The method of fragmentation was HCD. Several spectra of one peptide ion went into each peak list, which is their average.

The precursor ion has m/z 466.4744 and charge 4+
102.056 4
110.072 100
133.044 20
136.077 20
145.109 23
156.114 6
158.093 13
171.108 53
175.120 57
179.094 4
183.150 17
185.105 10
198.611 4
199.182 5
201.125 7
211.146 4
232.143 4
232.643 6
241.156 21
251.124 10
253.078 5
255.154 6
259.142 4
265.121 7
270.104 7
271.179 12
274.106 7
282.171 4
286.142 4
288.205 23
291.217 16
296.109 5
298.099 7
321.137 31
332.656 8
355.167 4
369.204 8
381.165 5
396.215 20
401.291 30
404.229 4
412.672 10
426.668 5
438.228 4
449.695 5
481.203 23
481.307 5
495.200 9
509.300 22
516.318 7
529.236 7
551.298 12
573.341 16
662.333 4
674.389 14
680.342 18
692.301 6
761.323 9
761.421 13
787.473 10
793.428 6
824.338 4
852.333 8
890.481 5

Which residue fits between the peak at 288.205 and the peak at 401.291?
Delta = 113.086; match: leucine or isoleucine (L/I) (residue mass 113.084).

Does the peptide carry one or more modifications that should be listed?
Yes, the peptide bears an iTRAQ 4-plex tag on the N-terminus, carbamidomethylation on C3 and carbamidomethylation on C5.

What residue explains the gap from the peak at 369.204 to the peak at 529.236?
The distance between the peaks is 160.032, which fits the residue mass of cysteine (C) with carbamidomethylation, 160.031.

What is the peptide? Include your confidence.
[iTRAQ4plex]-SHC[Carbamidomethyl]YC[Carbamidomethyl]HLSTGDLLR, high

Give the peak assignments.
{"110.07": "H immonium", "133.04": "C(cam) immonium", "136.08": "Y immonium", "145.11": "tag ion", "158.09": "y1-NH3", "175.12": "y1", "185.11": "b2++", "201.13": "internal LS", "232.14": "b1", "265.12": "b3++", "270.10": "internal HC[Carbamidomethyl]-CO", "271.18": "y2-NH3", "274.11": "internal TGD", "286.14": "internal GDL", "288.21": "y2", "298.10": "internal HC[Carbamidomethyl]", "369.20": "b2", "401.29": "y3", "426.67": "b5++", "495.20": "b6++", "516.32": "y4", "529.24": "b3", "573.34": "y5", "674.39": "y6", "692.30": "b4", "761.42": "y7", "824.34": "a5", "852.33": "b5"}